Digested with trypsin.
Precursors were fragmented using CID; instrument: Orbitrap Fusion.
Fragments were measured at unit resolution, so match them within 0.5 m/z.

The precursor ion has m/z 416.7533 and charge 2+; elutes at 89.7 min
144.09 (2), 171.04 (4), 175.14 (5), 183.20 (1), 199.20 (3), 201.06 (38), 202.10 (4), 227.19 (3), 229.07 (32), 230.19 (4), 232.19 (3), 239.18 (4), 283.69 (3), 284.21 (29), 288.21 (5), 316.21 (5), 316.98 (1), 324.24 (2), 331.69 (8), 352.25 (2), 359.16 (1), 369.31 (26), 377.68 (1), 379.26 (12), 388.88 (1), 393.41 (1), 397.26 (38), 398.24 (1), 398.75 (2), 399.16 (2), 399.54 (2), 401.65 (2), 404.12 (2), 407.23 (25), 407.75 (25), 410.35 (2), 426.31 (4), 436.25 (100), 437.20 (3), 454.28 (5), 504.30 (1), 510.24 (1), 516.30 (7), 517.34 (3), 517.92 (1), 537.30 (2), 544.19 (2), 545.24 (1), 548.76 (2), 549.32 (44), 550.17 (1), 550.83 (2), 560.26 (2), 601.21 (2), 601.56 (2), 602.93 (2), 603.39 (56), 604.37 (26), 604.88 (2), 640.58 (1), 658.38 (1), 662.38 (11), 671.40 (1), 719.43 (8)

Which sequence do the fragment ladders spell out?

Precursor m/z = 416.7533, charge = 2+, neutral mass = 831.492 Da.

Start at 19.018 (water plus a proton) and follow the y series from the C-terminus:
y1 175.14: +156.12 = R
y2 232.19: +57.05 = G
y3 379.26: +147.07 = F
y4 436.25: +56.99 = G
y5 549.32: +113.07 = L/I
y6 662.38: +113.06 = L/I
y7 719.43: +57.05 = G
Delta mass, final y ion to intact peptide (MH+): 113.07 = L/I

Take a proton (1.007) as the start and read the b series from the N-terminus:
b2 171.04: +170.03 = a gap, perhaps A + V, or G + L/I
b3 284.21: +113.17 = L/I
b4 397.26: +113.05 = L/I
b5 454.28: +57.02 = G
End of the b ladder to MH+ - H2O: 360.21 = a gap (residues unknown)

Sequence matched: LGLLGFGR (theoretical mass 831.497 Da). The masses do not tell L from I, so that choice is not read from the ladders.

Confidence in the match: 0.99
Fragment assignments: 436.25 [y4]; 549.32 [y5]; 397.26 [b4]; 284.21 [b3]; 369.31 [a4]; 407.75 [precursor-H2O^2+]; 379.26 [y3]; 662.38 [y6]; 719.43 [y7]; 331.69 [y6^2+]; 454.28 [b5]; 175.14 [y1]; 171.04 [b2]; 426.31 [a5]; 232.19 [y2]; 437.20 [y4 iso1]; 550.17 [y5 iso1]; 398.24 [b4 iso1]